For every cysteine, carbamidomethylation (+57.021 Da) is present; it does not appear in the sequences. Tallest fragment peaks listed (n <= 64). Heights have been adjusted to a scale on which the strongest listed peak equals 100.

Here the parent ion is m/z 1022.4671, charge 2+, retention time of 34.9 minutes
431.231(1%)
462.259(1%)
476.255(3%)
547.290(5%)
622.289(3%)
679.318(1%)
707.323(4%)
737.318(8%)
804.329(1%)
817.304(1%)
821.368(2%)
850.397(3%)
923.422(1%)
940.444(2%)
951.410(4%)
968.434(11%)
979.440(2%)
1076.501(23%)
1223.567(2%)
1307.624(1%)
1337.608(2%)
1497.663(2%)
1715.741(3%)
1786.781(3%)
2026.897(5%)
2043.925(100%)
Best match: SGLAFACNFPEIDCSDIK - 0.99
Chemical formula: C88H134N22O30S2; Error: +5.8 ppm; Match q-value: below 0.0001; Observed mass: 2042.920 Da; Residues whose order the peaks leave open: S1-L3, S15-K18
Labelled peaks: 462.259: y(4), 476.255: b(5), 547.290: b(6), 622.289: y(5), 707.323: b(7), 737.318: y(6), 804.329: b(8)-NH3, 821.368: b(8), 850.397: y(7), 940.444: a(9), 951.410: b(9)-NH3, 968.434: b(9), 979.440: y(8), 1076.501: y(9), 1223.567: y(10), 1307.624: b(12), 1337.608: y(11), 1497.663: y(12), 1715.741: y(14), 1786.781: y(15), 2043.925: p

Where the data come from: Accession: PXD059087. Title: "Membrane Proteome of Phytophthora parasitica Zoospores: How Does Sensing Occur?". The sample is from Phytophthora nicotianae. The sample: material: zoospore flagella membrane fraction; time: zoospore stage; medium: V8 liquid medium, then 2% water agar for 7 days, zoospores released in water; extract: membrane-enriched (Mem-PER), SDS-PAGE gel band in-gel tryptic digest. Digestion enzyme: trypsin. Spectra from timsTOF Pro.